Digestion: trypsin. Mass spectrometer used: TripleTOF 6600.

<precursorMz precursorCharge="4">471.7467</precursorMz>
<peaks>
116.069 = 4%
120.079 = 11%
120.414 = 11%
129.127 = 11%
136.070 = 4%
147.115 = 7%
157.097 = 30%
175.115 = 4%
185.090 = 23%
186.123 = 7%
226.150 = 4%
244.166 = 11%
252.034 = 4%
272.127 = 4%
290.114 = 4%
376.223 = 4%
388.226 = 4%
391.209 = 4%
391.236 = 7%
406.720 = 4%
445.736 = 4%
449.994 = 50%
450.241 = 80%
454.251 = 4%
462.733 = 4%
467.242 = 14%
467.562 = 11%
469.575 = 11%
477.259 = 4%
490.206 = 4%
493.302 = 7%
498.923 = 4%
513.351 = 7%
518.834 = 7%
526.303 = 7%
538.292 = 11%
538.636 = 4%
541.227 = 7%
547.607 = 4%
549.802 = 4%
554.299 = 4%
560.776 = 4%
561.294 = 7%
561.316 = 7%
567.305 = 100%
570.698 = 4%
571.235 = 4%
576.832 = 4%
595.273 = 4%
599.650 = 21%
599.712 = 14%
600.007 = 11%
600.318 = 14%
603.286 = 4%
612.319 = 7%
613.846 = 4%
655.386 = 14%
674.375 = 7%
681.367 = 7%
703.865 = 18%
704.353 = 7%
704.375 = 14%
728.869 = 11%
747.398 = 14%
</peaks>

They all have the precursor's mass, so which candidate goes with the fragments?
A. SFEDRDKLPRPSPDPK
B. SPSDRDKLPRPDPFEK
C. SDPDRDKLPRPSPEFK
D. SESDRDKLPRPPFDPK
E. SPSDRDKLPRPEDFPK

E, peptide SPSDRDKLPRPEDFPK. b and y ions matched to peaks: 4 for A, 10 for B, 6 for C, 6 for D and 14 for E.

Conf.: 98%
Fragment assignments: {"imm(F)": 120.08, "y1": 147.12, "a2": 157.10, "b2": 185.09, "y2": 244.17, "b3": 272.13, "y3": 391.24, "y15⁴⁺": 449.99, "b8²⁺": 450.24, "precursor-H2O⁴⁺": 467.24, "y13³⁺": 538.29, "y13³⁺+i": 538.64, "b14³⁺": 547.61, "y9²⁺": 549.80, "y14³⁺": 567.31, "b10²⁺": 576.83, "y15³⁺": 599.65, "y10²⁺": 613.85, "b12-NH3²⁺": 681.37, "b13²⁺": 747.40}